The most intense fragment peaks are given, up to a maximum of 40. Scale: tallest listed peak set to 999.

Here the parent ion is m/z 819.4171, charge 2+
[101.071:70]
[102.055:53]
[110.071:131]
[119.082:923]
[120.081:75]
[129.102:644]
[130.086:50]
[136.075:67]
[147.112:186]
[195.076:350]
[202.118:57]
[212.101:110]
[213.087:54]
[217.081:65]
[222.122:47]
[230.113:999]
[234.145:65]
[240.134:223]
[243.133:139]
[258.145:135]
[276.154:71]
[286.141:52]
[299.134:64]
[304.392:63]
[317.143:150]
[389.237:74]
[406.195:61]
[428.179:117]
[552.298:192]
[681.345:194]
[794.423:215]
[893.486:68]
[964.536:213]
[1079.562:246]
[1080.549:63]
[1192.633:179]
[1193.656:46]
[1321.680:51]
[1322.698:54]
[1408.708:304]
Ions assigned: 147.112 y1; 276.154 y2; 389.237 y3; 552.298 y4; 681.345 y5; 794.423 y6; 893.486 y7; 964.536 y8; 1079.562 y9; 1192.633 y10; 1321.680 y11; 1408.708 y12; 230.113 b2; 317.143 b3; 129.102 y1-H2O; 130.086 y1-NH3; 258.145 y2-H2O; 212.101 b2-H2O; 213.087 b2-NH3; 299.134 b3-H2O; 428.179 b4-H2O; 202.118 a2; 217.081 internal-SE; 243.133 internal-EL; 406.195 internal-LEY; 101.071 immonium Q; 102.055 immonium E; 136.075 immonium Y
Leading candidate: TQSELDAVLEYLEK
ID confidence: high
Other candidates: -
PTMs: none
Matched intensity: 70%
Cleavages seen: 12 of 13
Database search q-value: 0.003
Peptide ends: one end was not made by the enzyme

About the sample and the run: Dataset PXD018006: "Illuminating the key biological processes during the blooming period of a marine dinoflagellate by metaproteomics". Organism(s): Prorocentrum donghaiense. Recorded for this sample: material: cells (field phytoplankton); setting: coastal sea, dinoflagellate bloom area; extract: tryptic peptides, high-pH reversed-phase fraction. The digest was prepared with trypsin. Spectra from Q Exactive HF, fragmentation method HCD.